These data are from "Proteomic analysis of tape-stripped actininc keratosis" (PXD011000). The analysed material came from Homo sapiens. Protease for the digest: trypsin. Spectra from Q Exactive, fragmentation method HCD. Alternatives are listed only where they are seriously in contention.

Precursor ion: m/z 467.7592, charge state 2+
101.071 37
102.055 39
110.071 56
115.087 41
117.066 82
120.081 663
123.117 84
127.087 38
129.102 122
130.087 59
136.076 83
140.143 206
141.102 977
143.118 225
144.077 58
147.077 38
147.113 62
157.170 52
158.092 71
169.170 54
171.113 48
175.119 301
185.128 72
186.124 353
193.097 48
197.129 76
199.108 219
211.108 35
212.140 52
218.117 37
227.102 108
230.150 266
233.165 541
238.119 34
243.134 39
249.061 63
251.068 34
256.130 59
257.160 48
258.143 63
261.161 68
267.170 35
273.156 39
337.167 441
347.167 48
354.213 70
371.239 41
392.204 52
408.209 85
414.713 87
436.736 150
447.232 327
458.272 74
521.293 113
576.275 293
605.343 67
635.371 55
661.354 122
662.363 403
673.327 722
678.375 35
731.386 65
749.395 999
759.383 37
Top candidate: (cam)-KSGFSPVR [likely]; alternatively K(cam)SGFSPVR [unlikely]
Source protein: Protein-glutamine gamma-glutamyltransferase E (TGM3, Q08188) | Location: 262-269 | Protein's organism: Homo sapiens | Observed mass: 933.504 Da
Peak identities for the leading candidate:
749.40  y7+
120.08  imm(F)
662.36  y6+
186.12  b1+
175.12  y1+
458.27  y4+
158.09  y1-NH3+
354.21  y3-NH3+
605.34  y5+
731.39  y7-H2O+
256.13  b2-NH3+
257.16  y2-NH3+
371.24  y3+
273.16  b2+